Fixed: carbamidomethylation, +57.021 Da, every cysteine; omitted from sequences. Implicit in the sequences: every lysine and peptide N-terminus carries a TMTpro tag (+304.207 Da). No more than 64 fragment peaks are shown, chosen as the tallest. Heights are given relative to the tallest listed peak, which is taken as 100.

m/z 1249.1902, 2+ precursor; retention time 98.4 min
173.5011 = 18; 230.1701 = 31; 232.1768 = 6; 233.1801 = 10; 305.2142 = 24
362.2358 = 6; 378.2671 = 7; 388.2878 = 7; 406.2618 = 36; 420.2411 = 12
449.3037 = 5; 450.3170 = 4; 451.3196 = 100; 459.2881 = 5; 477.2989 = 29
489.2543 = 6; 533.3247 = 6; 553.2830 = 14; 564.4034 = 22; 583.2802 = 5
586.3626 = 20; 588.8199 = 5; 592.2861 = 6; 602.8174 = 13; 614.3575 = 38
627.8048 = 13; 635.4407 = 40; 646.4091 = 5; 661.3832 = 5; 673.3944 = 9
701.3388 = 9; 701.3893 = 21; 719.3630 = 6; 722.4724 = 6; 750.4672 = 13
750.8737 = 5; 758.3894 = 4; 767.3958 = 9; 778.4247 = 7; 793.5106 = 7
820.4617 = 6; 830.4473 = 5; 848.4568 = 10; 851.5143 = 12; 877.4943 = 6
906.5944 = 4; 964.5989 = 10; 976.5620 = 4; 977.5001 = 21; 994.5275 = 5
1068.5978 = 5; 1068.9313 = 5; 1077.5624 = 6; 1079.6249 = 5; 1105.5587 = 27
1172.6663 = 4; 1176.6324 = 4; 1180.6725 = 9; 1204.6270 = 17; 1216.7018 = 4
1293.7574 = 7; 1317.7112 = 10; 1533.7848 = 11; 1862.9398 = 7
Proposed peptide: TAHSFEQVLTDITDAIK, firm, 99%
Modifications: only the fixed ones; Molecular formula: C99[13C]14H183N23[15N]4O35; Theoretical neutral mass: 2496.3721 Da; Matched intensity: 70%; Observed mass: 2496.366 Da
Matched peaks: 451.3196 y1, 635.4407 y3, 614.3575 b3, 406.2618 b1, 477.2989 b2, 1105.5587 b7, 305.2142 cleaved tag, 564.4034 y2, 701.3893 b4, 977.5001 b6, 586.3626 a3, 1204.6270 b8, 602.8174 b8++, 750.4672 y4, 851.5143 y5, 1533.7848 b11, 1317.7112 b9, 964.5989 y6, 848.4568 b5, 1180.6725 y8, 767.3958 b11++, 673.3944 a4, 1293.7574 y9, 378.2671 a1, 1862.9398 b14, 820.4617 a5, 1077.5624 a7, 449.3037 a2, 459.2881 b2-H2O, 830.4473 b5-H2O, 1079.6249 y7, 758.3894 b11-H2O++, 1176.6324 a8

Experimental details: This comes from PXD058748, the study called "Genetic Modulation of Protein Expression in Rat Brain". Organism: Rattus norvegicus. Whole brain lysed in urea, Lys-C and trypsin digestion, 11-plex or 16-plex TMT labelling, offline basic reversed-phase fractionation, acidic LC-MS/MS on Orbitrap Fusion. Conditions of this sample: material: whole brain. Cleaved with trypsin. The measurements used Orbitrap Fusion as the mass spectrometer and HCD for fragmentation.